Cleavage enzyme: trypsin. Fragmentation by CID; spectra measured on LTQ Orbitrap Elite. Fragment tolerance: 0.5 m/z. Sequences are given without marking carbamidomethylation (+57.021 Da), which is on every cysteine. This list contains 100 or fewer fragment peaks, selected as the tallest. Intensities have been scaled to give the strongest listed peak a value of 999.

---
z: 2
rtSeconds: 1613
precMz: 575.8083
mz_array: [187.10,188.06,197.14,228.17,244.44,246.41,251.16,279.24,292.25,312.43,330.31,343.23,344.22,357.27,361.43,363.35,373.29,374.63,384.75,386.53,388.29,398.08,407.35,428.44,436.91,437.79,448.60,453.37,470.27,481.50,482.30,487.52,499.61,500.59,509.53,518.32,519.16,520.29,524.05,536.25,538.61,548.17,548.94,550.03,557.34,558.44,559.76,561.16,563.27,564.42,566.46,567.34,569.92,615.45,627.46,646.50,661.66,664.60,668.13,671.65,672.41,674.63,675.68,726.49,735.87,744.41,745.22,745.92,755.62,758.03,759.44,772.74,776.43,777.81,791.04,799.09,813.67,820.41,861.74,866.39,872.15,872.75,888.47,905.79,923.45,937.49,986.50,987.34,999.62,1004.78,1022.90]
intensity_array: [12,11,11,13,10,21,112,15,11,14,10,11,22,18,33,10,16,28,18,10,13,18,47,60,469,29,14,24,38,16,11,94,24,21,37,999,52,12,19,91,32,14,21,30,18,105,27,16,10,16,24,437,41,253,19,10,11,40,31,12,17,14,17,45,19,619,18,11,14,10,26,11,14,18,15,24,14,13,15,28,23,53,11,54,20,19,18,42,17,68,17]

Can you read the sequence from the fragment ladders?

The precursor has m/z 575.8083 and charge 2+, which gives a neutral mass of 1149.602 Da.

y ladder as read from the C-terminus, with water plus a proton (19.018) as the base:
y2 246.41: +227.39 = possibly A + R, or K/Q + V, or L/I + N (order not shown)
y4 487.52: +241.11 = possibly K/Q + L/I (order not shown)
y5 558.44: +70.92 = A
y6 615.45: +57.01 = G
y7 744.41: +128.96 = E
y8 872.75: +128.34 = K/Q
From: last y ion; to: whole peptide (MH+); difference: 277.86 = possibly D + Y, or F + M, or M + M(+15.99) (order not shown)

b series (read from the N-terminus; start 1.007, a proton):
b(n) 407.35: +406.34 = a gap of unknown composition
b(n) 536.25: +128.90 = E
b(n) 664.60: +128.35 = possibly K/Q, or A + G (order not shown)
b(n) 905.79: +241.19 = possibly K/Q + L/I (order not shown)
b(n) 1004.78: +98.99 = V
Gap between the last b ion and the whole peptide (MH+, less water): 127.82 = K/Q

Result: [277.86 Da](K/Q)EGA[241.19 Da]V(K/Q), incomplete where a mass is shown.

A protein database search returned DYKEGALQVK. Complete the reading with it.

DY weighs 278.090, for the gap of 277.86.
LQ weighs 241.143, for the gap of 241.19.
Calculated mass 1149.603 Da; observed 1149.602 Da.

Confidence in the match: 99%
Fragment annotation: 246.41: y2+, 487.52: y4+, 558.44: y5+, 615.45: y6+, 744.41: y7+, 872.75: y8+, 436.91: y8++, 407.35: b3+, 536.25: b4+, 664.60: b6+, 905.79: b8+, 1004.78: b9+, 726.49: y7-H2O+, 759.44: b7-H2O+, 251.16: a2+, 518.32: b4-H2O+ or y9++, 745.22: y7+ isotope